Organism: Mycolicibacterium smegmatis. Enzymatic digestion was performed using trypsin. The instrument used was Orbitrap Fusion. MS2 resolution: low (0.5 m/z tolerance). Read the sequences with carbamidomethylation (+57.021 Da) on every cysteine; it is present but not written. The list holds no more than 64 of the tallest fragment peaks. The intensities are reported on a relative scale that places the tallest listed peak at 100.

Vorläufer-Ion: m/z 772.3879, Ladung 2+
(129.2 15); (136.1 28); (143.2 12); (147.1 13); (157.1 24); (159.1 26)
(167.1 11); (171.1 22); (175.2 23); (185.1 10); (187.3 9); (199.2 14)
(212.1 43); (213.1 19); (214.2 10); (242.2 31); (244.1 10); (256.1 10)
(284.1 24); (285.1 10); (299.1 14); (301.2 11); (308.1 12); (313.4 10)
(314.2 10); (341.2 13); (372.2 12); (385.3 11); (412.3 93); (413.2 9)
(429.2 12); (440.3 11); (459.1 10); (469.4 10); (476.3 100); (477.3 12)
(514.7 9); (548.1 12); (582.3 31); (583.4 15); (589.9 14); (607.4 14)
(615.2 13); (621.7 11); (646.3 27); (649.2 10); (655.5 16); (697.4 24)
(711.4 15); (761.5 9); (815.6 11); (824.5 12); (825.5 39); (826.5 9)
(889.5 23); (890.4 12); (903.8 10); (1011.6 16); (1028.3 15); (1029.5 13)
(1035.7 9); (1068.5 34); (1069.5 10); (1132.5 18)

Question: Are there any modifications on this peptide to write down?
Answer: Yes. On the peptide: oxidation on M13.

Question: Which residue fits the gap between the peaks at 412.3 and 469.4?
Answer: gap=57.1; residue=glycine (G); residue mass=57.0

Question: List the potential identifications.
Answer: GLIQGWQDGIPGM(+15.99)R (prob. 0.99)

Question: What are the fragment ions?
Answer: y4 = 476.3, b4 = 412.3, b10 = 1068.5, y6 = 646.3, Imm-W = 159.1, y1-H2O = 157.1, b3 = 284.1, y8 = 889.5, y1 = 175.2, b2 = 171.1, y10 = 1132.5, b6 = 655.5, y4 iso1 = 477.3, y8 iso1 = 890.4, a2 = 143.2, b5 = 469.4, b10 iso1 = 1069.5, b4 iso1 = 413.2